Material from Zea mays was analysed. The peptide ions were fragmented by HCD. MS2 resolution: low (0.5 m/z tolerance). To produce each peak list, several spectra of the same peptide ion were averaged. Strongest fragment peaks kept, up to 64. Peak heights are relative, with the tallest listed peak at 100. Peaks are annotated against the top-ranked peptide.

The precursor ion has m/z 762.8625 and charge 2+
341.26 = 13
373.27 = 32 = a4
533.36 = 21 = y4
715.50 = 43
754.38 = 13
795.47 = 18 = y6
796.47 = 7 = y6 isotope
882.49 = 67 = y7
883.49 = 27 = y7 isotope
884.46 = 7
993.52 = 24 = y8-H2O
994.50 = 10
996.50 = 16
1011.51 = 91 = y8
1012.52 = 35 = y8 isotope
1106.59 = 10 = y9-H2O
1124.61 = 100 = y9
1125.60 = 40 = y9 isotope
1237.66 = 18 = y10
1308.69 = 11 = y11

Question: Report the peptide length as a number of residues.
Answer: Residue count: 13.

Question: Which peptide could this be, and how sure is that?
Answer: SEAIIESFDDDRK (confidence 99%)

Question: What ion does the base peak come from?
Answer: m/z 1124.61 is due to y9, that is, the last 9 residues (IESFDDDRK), charge 1+.

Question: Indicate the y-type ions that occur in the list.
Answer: y4, y6, y7, y8, y9, y10 and y11.